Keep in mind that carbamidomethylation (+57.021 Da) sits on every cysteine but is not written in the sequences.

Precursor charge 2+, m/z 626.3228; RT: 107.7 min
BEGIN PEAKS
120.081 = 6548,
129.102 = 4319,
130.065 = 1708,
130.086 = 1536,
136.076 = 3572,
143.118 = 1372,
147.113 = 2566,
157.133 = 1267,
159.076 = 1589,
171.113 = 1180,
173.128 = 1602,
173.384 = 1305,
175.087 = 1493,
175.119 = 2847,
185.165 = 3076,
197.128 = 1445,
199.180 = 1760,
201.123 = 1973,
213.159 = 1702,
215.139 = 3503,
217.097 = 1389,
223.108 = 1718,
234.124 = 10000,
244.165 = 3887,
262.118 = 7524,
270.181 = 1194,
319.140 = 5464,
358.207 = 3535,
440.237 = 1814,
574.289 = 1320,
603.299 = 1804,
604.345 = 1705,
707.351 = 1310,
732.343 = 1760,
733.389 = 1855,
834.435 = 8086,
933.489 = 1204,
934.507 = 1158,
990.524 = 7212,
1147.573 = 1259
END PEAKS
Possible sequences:
1. NFGVTEFVNPK - confident, 99%
PTMs: none | Molecular formula: C58H86N14O17 | Theoretical neutral mass: 1250.6295 Da | Intensity explained: 61% | Cleavages seen: 8 of 10 | Measured neutral mass: 1250.631 Da
Fragment matches: [(120.081, "immonium F"), (129.102, "y1-H2O"), (130.086, "y1-NH3"), (147.113, "y1"), (173.128, "internal VT-CO"), (201.123, "internal VT"), (234.124, "a2"), (244.165, "y2"), (262.118, "b2"), (319.140, "b3"), (358.207, "y3"), (604.345, "y5"), (733.389, "y6"), (834.435, "y7"), (990.524, "y9")]

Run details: Sample details: organism: human gut microbiota; material: fecal microbes (stool). Digestion protease: trypsin. MS/MS on Orbitrap Fusion, fragmentation by HCD.